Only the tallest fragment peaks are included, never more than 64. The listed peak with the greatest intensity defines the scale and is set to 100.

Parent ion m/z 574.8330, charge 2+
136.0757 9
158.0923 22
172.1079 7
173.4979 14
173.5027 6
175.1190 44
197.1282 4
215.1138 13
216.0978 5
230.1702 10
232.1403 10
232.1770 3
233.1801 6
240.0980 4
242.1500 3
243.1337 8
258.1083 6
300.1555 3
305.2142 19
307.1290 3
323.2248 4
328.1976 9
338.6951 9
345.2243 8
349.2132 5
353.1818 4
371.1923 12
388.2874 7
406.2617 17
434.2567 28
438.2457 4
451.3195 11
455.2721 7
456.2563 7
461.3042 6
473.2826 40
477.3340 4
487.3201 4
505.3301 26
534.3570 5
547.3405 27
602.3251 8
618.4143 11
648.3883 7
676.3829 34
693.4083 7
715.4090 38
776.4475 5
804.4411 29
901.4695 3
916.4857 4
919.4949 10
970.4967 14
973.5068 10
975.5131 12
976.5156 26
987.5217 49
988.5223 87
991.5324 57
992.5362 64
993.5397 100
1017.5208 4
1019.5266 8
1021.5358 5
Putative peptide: (+304.21)-ELEQLGR, firm, 99%
Modifications: a TMTpro tag on the N-terminus; Backbone bonds with an ion: 6 of 6
Annotated peaks:
175.1190 → y1
232.1403 → y2
345.2243 → y3
473.2826 → y4
602.3251 → y5
715.4090 → y6
434.2567 → b1
547.3405 → b2
676.3829 → b3
804.4411 → b4
158.0923 → y1-NH3
215.1138 → y2-NH3
328.1976 → y3-NH3
455.2721 → y4-H2O
456.2563 → y4-NH3
406.2617 → a1
648.3883 → a3
776.4475 → a4
353.1818 → internal LEQ-H2O
371.1923 → internal LEQ
305.2142 → cleaved tag

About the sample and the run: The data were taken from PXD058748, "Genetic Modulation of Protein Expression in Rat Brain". Organism of origin: Rattus norvegicus. Experimental condition: material: whole brain. The protease here was trypsin. The mass spectrometer used was Orbitrap Fusion, with HCD as the fragmentation method.